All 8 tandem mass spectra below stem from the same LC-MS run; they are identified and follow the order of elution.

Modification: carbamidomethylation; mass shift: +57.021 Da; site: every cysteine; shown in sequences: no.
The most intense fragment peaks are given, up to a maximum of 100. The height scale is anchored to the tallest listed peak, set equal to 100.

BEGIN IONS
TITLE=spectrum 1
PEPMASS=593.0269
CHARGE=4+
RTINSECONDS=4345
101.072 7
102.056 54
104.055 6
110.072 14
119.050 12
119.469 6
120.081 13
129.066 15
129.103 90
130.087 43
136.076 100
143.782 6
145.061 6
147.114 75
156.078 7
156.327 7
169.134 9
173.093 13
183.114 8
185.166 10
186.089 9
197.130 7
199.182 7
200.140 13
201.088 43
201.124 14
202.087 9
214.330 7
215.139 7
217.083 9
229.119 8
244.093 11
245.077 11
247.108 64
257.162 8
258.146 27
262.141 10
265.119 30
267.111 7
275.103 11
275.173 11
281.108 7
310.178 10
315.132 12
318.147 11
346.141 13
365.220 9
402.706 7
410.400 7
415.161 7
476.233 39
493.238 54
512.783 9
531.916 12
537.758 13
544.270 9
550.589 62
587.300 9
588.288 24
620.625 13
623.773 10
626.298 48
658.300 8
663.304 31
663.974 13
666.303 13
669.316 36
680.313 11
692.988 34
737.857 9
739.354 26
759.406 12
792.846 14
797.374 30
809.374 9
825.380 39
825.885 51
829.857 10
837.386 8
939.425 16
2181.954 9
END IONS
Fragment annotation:
- y1, 147.114
- y2, 275.173
- y7 2+, 476.233
- y12 2+, 739.354
- y12 3+, 493.238
- y14 2+, 825.380
- y14 3+, 550.589
- y15 3+, 588.288
- y16 3+, 626.298
- y17 3+, 669.316
- y18 3+, 692.988
- y1-H2O, 129.103
- y1-NH3, 130.087
- y2-H2O, 257.162
- y2-NH3, 258.146
- b2-H2O, 275.103
- b3-H2O, 346.141
- a1, 102.056
- a2, 265.119
- AE-CO internal, 173.093
- AE internal, 201.088
- EN(+0.98)-CO internal, 217.083
- EN internal, 244.093
- EN(+0.98) internal, 245.077
- AEN internal, 315.132
- immonium Q, 101.072
- immonium F, 120.081
- immonium Y, 136.076
- y14 2+ iso1, 825.885
Potential peptides: {"EYAENIGDGRSPEFREN(+0.98)EQK": 0.90}
PTMs: deamidation on N17
From protein: Beta-catenin-like protein 1 (CTNNBL1, Q8WYA6)
Position in protein: 535-554

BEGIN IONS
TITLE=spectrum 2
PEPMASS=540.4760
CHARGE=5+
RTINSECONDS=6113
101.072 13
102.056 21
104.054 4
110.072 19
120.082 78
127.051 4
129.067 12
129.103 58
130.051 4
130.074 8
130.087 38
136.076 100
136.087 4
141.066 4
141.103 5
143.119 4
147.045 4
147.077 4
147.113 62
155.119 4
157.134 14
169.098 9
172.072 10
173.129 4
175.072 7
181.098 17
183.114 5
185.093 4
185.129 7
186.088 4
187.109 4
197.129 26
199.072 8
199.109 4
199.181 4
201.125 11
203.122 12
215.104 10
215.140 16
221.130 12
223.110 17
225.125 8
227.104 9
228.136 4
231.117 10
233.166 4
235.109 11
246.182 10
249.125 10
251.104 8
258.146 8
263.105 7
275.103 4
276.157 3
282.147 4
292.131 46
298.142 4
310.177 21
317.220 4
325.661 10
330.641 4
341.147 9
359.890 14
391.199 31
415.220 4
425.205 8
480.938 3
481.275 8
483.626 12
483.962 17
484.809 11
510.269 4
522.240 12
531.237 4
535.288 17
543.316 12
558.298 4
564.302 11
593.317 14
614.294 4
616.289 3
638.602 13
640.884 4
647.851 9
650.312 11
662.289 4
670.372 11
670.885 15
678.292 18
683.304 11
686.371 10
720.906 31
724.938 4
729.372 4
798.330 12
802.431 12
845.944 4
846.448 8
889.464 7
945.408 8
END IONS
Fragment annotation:
- y1, 147.113
- y2, 246.182
- y3, 317.220
- y5, 543.316
- y9 3+, 359.890
- y11 2+, 670.372
- y12 2+, 720.906
- y12 3+, 480.938
- y13 2+, 802.431
- y13 3+, 535.288
- y14 2+, 845.944
- y14 3+, 564.302
- y15 2+, 889.464
- y15 3+, 593.317
- b2, 292.131
- b3, 391.199
- b4, 522.240
- y1-H2O, 129.103
- y1-NH3, 130.087
- b2-NH3, 275.103
- SS-CO internal, 147.077
- SS internal, 175.072
- GQ internal, 186.088
- VN(+0.98)-CO internal, 187.109
- PE-CO internal, 199.109
- VM-CO internal, 203.122
- VN(+0.98) internal, 215.104
- TF-CO internal, 221.130
- SY-CO internal, 223.110
- PE internal, 227.104
- QV internal, 228.136
- VM internal, 231.117
- FD-CO internal, 235.109
- TF internal, 249.125
- SY internal, 251.104
- FD internal, 263.105
- PEA internal, 298.142
- immonium Q, 101.072
- immonium E, 102.056
- immonium M, 104.054
- immonium H, 110.072
- immonium F, 120.082
- immonium Y, 136.076
Potential peptides: {"YQVMVN(+0.98)GQSSYTFDHRIKPEAVK": 0.85, "YQVMVNGQ(+0.98)SSYTFDHRIKPEAVK": 0.10}
PTMs: deamidation on N6
From protein: Galectin-10 (CLC, Q05315)
Position in protein: 100-122

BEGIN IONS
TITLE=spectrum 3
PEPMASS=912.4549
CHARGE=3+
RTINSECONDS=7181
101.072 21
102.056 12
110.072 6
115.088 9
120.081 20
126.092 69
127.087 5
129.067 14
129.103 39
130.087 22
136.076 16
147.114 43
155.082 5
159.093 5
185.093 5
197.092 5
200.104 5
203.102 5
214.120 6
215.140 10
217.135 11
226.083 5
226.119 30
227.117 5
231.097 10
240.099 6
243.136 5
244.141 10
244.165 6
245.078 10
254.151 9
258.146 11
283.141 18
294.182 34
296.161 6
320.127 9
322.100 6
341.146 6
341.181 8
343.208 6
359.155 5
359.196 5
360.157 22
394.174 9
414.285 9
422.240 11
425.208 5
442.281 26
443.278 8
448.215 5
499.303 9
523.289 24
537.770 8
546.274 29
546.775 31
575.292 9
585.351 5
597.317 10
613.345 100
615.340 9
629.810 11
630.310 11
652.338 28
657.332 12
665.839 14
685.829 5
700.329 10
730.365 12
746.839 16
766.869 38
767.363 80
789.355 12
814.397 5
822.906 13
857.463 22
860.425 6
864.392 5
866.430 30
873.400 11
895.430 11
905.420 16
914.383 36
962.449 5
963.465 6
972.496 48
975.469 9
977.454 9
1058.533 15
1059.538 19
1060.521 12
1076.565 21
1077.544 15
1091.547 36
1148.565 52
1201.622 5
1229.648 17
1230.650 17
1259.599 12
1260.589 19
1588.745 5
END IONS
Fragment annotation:
- y1, 147.114
- y2, 294.182
- y3, 422.240
- y4, 523.289
- y5, 652.338
- y6, 767.363
- y7, 866.430
- y9, 1091.547
- y9 2+, 546.274
- y10, 1148.565
- b2, 244.141
- b3, 343.208
- b4, 442.281
- b5, 499.303
- b6, 613.345
- b8, 857.463
- b9, 972.496
- b10, 1059.538
- b11, 1229.648
- b12 2+, 665.839
- b13 2+, 730.365
- b15 2+, 822.906
- y1-H2O, 129.103
- y1-NH3, 130.087
- y7-NH3 2+, 425.208
- y8-NH3, 977.454
- y11-NH3, 1259.599
- y11-H2O 2+, 629.810
- y11-NH3 2+, 630.310
- b2-NH3, 227.117
- b12-NH3 2+, 657.332
- b15-NH3 2+, 814.397
- a4, 414.285
- a6, 585.351
- GP-CO internal, 127.087
- GP internal, 155.082
- TE-CO internal, 203.102
- PQ internal, 226.119
- TE internal, 231.097
- DE internal, 245.078
- SK(+42.01) internal, 258.146
- QGP internal, 283.141
- TEQ-H2O internal, 341.146
- SK(+42.01)T-H2O internal, 341.181
- TEQ internal, 359.155
- SK(+42.01)T internal, 359.196
- PFD internal, 360.157
- immonium Q, 101.072
- immonium E, 102.056
- immonium F, 120.081
- immonium K(ac)-NH3, 126.092
- y9 2+ iso1, 546.775
- b11 iso1, 1230.650
Potential peptides: {"SRVVGNPFDSK(+42.01)TEQGPQVDETQFK": 0.99}
PTMs: acetylation on K11
From protein: Aldehyde dehydrogenase, mitochondrial (ALDH2, P05091)
Position in protein: 345-368

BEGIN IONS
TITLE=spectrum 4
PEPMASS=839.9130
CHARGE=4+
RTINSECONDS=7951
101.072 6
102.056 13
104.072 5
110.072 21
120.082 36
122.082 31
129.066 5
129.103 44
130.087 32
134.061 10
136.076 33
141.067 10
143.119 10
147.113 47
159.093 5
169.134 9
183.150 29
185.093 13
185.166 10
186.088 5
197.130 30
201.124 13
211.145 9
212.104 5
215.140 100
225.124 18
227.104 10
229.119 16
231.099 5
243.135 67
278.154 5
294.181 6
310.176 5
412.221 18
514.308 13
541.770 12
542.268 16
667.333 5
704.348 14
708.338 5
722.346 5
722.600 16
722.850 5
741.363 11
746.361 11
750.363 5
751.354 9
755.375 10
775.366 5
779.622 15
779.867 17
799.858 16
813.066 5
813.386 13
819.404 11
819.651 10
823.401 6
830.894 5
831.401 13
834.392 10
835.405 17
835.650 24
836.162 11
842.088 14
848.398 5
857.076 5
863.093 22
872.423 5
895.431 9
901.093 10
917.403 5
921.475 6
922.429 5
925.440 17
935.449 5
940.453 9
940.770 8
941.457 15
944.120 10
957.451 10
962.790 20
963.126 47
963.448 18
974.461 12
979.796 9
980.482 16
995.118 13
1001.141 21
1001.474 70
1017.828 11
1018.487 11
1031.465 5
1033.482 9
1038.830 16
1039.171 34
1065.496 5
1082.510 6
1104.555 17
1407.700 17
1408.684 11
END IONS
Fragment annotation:
- y1, 147.113
- y2, 278.154
- y9, 1082.510
- y9 2+, 541.770
- y12, 1407.700
- y12 2+, 704.348
- y14 2+, 823.401
- y16 2+, 925.440
- y19 3+, 750.363
- y22 3+, 863.093
- y23 3+, 901.093
- y26 3+, 962.790
- y27 3+, 1001.141
- y28 3+, 1038.830
- b2, 243.135
- b22 3+, 813.386
- y1-H2O, 129.103
- y1-NH3, 130.087
- y7-NH3, 831.401
- y9-NH3, 1065.496
- y13-NH3 2+, 746.361
- b2-H2O, 225.124
- a1, 102.056
- a2, 215.140
- parent-H2O 4+, 835.405
- parent-NH3 4+, 835.650
- GGA internal, 186.088
- immonium Q, 101.072
- immonium H, 110.072
- immonium Y, 136.076
- y9 2+ iso1, 542.268
- y26 3+ iso1, 963.126
- y27 3+ iso1, 1001.474
- y28 3+ iso1, 1039.171
Potential peptides: {"ELLDGGANPLQRNEM(+15.99)GHTPLDYAREGEVMK": 0.90}
PTMs: oxidation on M15
From protein: Mitochondrial disaggregase (CLPB, Q9H078)
Position in protein: 284-313

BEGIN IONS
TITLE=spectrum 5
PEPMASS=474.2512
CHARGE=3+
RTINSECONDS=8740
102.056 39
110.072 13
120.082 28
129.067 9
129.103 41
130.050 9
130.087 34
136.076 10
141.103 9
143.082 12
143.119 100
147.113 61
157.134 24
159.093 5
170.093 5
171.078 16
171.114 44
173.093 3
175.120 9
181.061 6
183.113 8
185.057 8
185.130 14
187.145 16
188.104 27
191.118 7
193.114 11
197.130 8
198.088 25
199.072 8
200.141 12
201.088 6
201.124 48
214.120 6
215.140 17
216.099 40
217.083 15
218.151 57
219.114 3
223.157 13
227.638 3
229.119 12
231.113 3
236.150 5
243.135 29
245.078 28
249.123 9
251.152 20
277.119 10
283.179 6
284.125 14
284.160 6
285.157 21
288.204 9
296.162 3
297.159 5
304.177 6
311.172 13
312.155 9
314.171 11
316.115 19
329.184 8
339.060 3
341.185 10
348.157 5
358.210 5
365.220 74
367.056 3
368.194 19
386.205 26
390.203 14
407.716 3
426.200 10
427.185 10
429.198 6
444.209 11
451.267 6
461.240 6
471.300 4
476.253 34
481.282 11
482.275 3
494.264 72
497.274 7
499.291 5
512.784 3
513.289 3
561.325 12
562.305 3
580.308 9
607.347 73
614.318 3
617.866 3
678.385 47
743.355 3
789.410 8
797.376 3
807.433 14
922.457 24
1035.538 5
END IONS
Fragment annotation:
- y1, 147.113
- y2, 218.151
- y3, 365.220
- y3 2+, 183.113
- y4, 494.264
- y5, 607.347
- y5 2+, 304.177
- y6, 678.385
- y7, 807.433
- y8, 922.457
- y9, 1035.538
- b2, 171.114
- b3, 285.157
- b4, 386.205
- b5, 499.291
- b6, 614.318
- b7, 743.355
- y1-H2O, 129.103
- y1-NH3, 130.087
- y2-H2O, 200.141
- y2-NH3, 201.124
- y4-H2O, 476.253
- y7-H2O, 789.410
- b4-H2O, 368.194
- b5-H2O, 481.282
- b8-NH3, 797.376
- a2, 143.119
- a4, 358.210
- AL-CO internal, 157.134
- EA-CO internal, 173.093
- AL internal, 185.130
- TL-CO internal, 187.145
- NT-CO internal, 188.104
- FA-CO internal, 191.118
- TL-H2O internal, 197.130
- NT-H2O internal, 198.088
- EA internal, 201.088
- VN internal, 214.120
- TL internal, 215.140
- NT internal, 216.099
- N(+0.98)E-CO internal, 217.083
- FA internal, 219.114
- LN(+0.98) internal, 229.119
- LE internal, 243.135
- N(+0.98)E internal, 245.078
- EF-CO internal, 249.123
- EF internal, 277.119
- EAL-H2O internal, 296.162
- NTL-H2O internal, 311.172
- EAL internal, 314.171
- N(+0.98)EA internal, 316.115
- NTL internal, 329.184
- EFA internal, 348.157
- LEF internal, 390.203
- LN(+0.98)EA internal, 429.198
- NTLN(+0.98) internal, 444.209
- ALEF internal, 461.240
- immonium E, 102.056
- immonium F, 120.082
Potential peptides: {"AVNTLN(+0.98)EALEFAK": 0.99}
PTMs: deamidation on N6
From protein: Carbamoyl-phosphate synthase [ammonia], mitochondrial (CPS1, P31327)
Position in protein: 1108-1120

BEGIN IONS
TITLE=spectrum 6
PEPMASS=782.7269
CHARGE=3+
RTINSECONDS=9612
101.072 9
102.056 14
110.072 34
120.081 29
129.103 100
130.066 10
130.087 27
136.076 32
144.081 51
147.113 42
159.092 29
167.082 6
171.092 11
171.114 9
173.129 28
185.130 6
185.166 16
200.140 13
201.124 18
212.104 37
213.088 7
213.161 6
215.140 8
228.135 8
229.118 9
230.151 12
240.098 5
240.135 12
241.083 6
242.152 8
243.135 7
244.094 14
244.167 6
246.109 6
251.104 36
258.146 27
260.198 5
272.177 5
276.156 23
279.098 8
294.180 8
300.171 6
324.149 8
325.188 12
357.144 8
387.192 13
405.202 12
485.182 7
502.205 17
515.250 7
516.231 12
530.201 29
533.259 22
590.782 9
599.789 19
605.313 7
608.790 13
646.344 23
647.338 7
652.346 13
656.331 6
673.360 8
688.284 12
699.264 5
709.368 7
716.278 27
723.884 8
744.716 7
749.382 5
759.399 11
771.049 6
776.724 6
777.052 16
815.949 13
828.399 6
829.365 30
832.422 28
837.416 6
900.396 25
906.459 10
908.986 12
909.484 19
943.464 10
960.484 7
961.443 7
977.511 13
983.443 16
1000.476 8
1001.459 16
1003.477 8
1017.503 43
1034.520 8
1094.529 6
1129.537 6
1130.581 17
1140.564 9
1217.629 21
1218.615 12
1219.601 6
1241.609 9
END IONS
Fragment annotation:
- y1, 147.113
- y2, 276.156
- y3, 405.202
- y4, 533.259
- y5, 646.344
- y6, 832.422
- y7, 960.484
- y8, 1017.503
- y9, 1130.581
- y10, 1217.629
- y11 2+, 673.360
- y12 2+, 723.884
- y13 2+, 759.399
- y14 2+, 815.949
- y15 2+, 908.986
- y16 2+, 977.511
- y17 2+, 1034.520
- b2, 279.098
- b4, 530.201
- b5, 716.278
- b6, 829.365
- b7, 900.396
- b8, 1001.459
- b9, 1129.537
- b10 2+, 608.790
- y1-H2O, 129.103
- y1-NH3, 130.087
- y2-H2O, 258.146
- y2-NH3 2+, 130.066
- y3-H2O, 387.192
- y4-H2O, 515.250
- y4-NH3, 516.231
- y7-NH3, 943.464
- y8-NH3, 1000.476
- b5-NH3, 699.264
- b8-H2O, 983.443
- b10-H2O 2+, 599.789
- b11-H2O 2+, 656.331
- a2, 251.104
- a4, 502.205
- a5, 688.284
- parent-H2O 3+, 776.724
- parent-NH3 3+, 777.052
- LG internal, 171.114
- SL-CO internal, 173.129
- LA internal, 185.130
- SL internal, 201.124
- TK internal, 230.151
- LQ internal, 242.152
- WL-CO internal, 272.177
- WL internal, 300.171
- HW internal, 324.149
- immonium Q, 101.072
- immonium E, 102.056
- immonium H, 110.072
- immonium Y, 136.076
- immonium W, 159.092
- y15 2+ iso1, 909.484
Potential peptides: {"DYNHWLATKSLGQWLQEEK": 0.99}
PTMs: none
From protein: Carbamoyl-phosphate synthase [ammonia], mitochondrial (CPS1, P31327)
Position in protein: 139-157

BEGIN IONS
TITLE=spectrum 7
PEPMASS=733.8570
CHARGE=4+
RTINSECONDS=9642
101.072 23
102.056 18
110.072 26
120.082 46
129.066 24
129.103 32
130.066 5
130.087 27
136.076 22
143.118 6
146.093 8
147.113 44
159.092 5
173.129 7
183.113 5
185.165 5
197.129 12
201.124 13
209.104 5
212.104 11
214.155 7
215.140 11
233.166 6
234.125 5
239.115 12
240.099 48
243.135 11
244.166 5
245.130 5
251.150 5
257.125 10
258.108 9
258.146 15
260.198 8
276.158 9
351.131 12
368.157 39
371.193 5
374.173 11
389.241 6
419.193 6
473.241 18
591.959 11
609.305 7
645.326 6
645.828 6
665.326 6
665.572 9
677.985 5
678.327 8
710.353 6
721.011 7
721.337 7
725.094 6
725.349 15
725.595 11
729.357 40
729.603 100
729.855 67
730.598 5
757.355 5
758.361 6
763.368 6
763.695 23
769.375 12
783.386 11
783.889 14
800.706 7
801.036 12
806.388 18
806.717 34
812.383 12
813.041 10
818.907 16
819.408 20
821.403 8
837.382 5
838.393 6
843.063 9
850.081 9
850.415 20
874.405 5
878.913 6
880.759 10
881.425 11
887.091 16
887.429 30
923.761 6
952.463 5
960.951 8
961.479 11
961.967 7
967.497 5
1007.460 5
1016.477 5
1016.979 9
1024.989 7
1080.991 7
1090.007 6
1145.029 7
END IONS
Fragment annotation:
- y1, 147.113
- y2, 276.158
- y3, 389.241
- y10 2+, 645.326
- y12 2+, 783.386
- y13 2+, 818.907
- y14 2+, 887.429
- y14 3+, 591.959
- y16 2+, 1024.989
- y18 3+, 769.375
- y19 3+, 812.383
- y20 3+, 850.081
- b2, 257.125
- y1-H2O, 129.103
- y1-NH3, 130.087
- y2-H2O, 258.146
- y2-NH3 2+, 130.066
- y14-NH3 2+, 878.913
- y15-NH3 2+, 952.463
- y16-NH3 2+, 1016.477
- y17-NH3 2+, 1080.991
- y18-NH3 2+, 1145.029
- b2-H2O, 239.115
- b2-NH3, 240.099
- b3-NH3, 368.157
- b5-H2O, 609.305
- a1, 101.072
- parent-H2O 4+, 729.357
- parent-NH3 4+, 729.603
- HA internal, 209.104
- LE-CO internal, 215.140
- LE internal, 243.135
- EQ internal, 258.108
- QLE internal, 371.193
- EMI internal, 374.173
- immonium E, 102.056
- immonium H, 110.072
- immonium F, 120.082
- y10 2+ iso1, 645.828
- parent-NH3 4+ iso1, 729.855
- y12 2+ iso1, 783.889
- y13 2+ iso1, 819.408
- y20 3+ iso1, 850.415
- y16-NH3 2+ iso1, 1016.979
Potential peptides: {"QQQLEQEQFHAFEEMIRNQELEK": 0.99}
PTMs: none
From protein: STAM-binding protein (STAMBP, O95630)
Position in protein: 154-176

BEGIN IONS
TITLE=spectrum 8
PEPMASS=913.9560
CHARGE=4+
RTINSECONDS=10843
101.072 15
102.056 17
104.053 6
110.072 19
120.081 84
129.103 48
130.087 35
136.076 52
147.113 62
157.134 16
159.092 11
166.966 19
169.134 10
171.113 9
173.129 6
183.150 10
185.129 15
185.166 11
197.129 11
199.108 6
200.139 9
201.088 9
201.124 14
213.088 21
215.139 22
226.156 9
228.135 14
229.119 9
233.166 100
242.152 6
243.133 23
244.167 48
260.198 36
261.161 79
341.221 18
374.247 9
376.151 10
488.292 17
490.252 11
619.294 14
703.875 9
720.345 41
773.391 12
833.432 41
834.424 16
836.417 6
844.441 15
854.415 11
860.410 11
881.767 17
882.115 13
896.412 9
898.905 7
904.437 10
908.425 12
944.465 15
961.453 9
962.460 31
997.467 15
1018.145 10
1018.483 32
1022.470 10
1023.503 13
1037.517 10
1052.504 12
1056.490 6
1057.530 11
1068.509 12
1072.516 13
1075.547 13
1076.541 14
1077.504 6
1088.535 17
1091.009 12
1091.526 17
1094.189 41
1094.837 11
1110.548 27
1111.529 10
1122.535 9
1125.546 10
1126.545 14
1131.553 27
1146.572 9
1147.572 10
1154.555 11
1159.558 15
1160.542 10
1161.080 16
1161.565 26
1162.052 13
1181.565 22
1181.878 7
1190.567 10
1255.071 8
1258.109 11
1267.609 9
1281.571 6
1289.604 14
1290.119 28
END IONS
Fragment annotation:
- y1, 147.113
- y2, 260.198
- y4, 490.252
- y5, 619.294
- y6, 720.345
- y7, 833.432
- y8, 962.460
- y9, 1075.547
- y10, 1146.572
- y26 3+, 1018.145
- y29 3+, 1131.553
- b2, 261.161
- b3, 374.247
- b4, 488.292
- b18 2+, 1091.009
- b21 3+, 836.417
- b22 2+, 1289.604
- y1-H2O, 129.103
- y1-NH3, 130.087
- y8-H2O, 944.465
- y9-H2O, 1057.530
- b15-NH3 2+, 896.412
- b20-NH3 2+, 1181.565
- a2, 233.166
- INL internal, 341.221
- immonium Q, 101.072
- immonium E, 102.056
- immonium M, 104.053
- immonium F, 120.081
- y26 3+ iso1, 1018.483
- y9 iso1, 1076.541
- y10 iso1, 1147.572
Potential peptides: {"IFINLPRSM(+15.99)DFEEAERSEPTQALELTEDDIK": 0.90}
PTMs: oxidation on M9
From protein: Thioredoxin-like protein 1 (TXNL1, O43396)
Position in protein: 196-226

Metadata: The biological material was derived from Homo sapiens. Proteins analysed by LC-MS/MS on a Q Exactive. Recorded for this sample: method: Q Exactive, LC-MS/MS. For digestion, trypsin was used. The peptide ions were fragmented by HCD.